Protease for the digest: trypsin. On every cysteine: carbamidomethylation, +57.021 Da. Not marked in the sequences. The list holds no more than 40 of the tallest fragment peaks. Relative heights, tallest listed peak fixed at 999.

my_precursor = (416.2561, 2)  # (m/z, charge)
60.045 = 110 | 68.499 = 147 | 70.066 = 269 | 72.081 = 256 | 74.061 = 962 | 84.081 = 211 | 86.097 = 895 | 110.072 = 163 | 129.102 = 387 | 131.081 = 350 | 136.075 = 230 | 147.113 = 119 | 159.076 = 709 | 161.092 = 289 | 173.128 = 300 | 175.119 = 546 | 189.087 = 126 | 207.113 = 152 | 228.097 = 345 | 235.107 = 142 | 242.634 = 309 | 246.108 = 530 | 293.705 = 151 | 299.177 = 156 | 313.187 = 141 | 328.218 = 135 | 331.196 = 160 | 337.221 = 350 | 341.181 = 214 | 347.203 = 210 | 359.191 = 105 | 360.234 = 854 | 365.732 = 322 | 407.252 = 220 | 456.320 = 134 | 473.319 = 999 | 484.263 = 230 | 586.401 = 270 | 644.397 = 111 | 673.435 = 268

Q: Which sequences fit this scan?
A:
* TGSILGKR [0.99]

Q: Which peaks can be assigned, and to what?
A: 473.32 y4 | 74.06 a1 | 86.10 imm(L/I) | 360.23 y3 | 159.08 b2 | 175.12 y1 | 246.11 b3 | 131.08 a2 | 337.22 y6++ | 228.10 b3-H2O | 365.73 y7++ | 586.40 y5 | 673.44 y6 | 407.25 precursor-H2O++ | 341.18 b4-H2O | 84.08 imm(K-NH3) | 331.20 a4 | 293.71 y5++ | 328.22 y6-H2O++ | 60.05 imm(S) | 359.19 b4

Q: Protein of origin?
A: UTP:RNA uridylyltransferase 1 (URT1, O64642), residues 682 to 689 (other genes whose proteins hold it: 3).

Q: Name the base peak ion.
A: Peak at m/z 473.319, assigned y4: the last 4 residues (LGKR), charge 1+.

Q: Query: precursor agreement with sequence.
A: Calculation gives m/z 416.2560, hence an error of +0.3 ppm.

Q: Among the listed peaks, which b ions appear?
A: b2, b3 and b4.